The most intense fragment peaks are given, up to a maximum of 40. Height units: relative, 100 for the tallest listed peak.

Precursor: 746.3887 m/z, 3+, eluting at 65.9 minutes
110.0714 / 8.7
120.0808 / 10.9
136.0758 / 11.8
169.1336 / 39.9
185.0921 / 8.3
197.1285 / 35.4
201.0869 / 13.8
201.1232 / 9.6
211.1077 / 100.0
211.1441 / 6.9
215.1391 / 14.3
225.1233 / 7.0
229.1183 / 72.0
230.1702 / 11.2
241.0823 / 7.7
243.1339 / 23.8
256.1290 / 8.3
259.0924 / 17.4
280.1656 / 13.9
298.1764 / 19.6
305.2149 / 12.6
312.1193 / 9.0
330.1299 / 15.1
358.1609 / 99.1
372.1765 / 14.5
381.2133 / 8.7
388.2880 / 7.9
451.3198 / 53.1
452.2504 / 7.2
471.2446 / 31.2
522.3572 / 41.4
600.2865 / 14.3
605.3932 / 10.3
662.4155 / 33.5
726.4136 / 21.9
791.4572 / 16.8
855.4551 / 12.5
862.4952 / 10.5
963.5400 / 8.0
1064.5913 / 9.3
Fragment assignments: y1+ +K(+304.21) at 451.32 | y2+ +A at 522.36 | y4+ +GM(+15.99) at 726.41 | y5+ +E at 855.46 | b2+ +(+42.01)-SV at 229.12 | b3+ +E at 358.16 | b4+ +L at 471.24 | b5+ +E at 600.29 | y3-CH4SO+ at 605.39 | y4-CH4SO+ at 662.42 | y5-CH4SO+ at 791.46 | y6-CH4SO+ at 862.50 | y7-CH4SO+ at 963.54 | y8-CH4SO+ at 1064.59 | b2-H2O+ at 211.11 | a2+ at 201.12 | internal PV-CO at 169.13 | internal PV at 197.13 | internal EA at 201.09 | internal LP at 211.14 | internal EL-CO at 215.14 | internal EL-H2O at 225.12 | internal EE-H2O at 241.08 | internal EL at 243.13 | internal EE at 259.09 | internal PVT-H2O at 280.17 | internal PVT at 298.18 | internal EEA-H2O at 312.12 | internal EEA at 330.13 | internal ELE at 372.18 | intact tag at 305.21
Leading candidate: (+42.01)-SVELEEALPVTTAEGM(+15.99)AK(+304.21)
Assignment confidence: good, 90%
Modifications: acetylation on the N-terminus, oxidation on M16 and a TMTpro tag on K18 | Formula: C90[13C]7H162N20[15N]2O35S | Precursor error: -1.2 ppm | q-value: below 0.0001 | Organism: Homo sapiens | Stretches of unproven order: S1-V2, E6-A13, G15-M16

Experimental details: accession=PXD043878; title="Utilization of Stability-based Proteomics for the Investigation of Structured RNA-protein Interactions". Material from Homo sapiens was analysed. Conditions of this sample: strain: LNCaP; material: nuclear lysate. Proteolysis: trypsin. Spectra were recorded on Orbitrap Exploris 480 using HCD fragmentation.